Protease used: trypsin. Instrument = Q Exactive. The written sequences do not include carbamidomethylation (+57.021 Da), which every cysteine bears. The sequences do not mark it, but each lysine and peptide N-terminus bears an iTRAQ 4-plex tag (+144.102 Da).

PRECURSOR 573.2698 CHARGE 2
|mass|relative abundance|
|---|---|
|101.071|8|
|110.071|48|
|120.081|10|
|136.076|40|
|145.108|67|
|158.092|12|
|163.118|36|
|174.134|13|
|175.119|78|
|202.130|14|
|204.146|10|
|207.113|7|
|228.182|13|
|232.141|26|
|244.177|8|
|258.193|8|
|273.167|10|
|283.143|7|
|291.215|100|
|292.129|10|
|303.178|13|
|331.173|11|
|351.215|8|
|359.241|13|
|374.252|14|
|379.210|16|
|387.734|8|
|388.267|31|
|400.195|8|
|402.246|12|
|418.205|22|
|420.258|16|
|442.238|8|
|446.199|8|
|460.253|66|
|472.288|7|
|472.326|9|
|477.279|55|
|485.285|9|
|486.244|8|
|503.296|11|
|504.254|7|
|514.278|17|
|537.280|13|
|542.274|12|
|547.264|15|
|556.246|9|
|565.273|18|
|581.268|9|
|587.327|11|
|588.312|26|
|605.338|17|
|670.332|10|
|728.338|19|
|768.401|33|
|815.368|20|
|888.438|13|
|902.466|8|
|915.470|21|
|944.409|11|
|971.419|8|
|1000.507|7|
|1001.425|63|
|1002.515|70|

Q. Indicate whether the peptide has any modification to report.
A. Modifications to report: none.

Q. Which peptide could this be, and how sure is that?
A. GESFYQDR
Probability: 0.99
Close rivals: -

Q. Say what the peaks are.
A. [(101.071, "Q immonium"), (120.081, "F immonium"), (136.076, "Y immonium"), (145.108, "intact tag"), (158.092, "y1-NH3+"), (174.134, "a1+"), (175.119, "y1+"), (202.130, "b1+"), (303.178, "a2+"), (331.173, "b2+"), (400.195, "b3-H2O+"), (418.205, "b3+"), (537.280, "a4+"), (547.264, "b4-H2O+"), (565.273, "b4+"), (581.268, "y4+"), (728.338, "b5+"), (815.368, "y6+"), (944.409, "y7+"), (971.419, "b7+")]

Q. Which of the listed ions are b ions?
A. b1, b2, b3, b4, b5 and b7.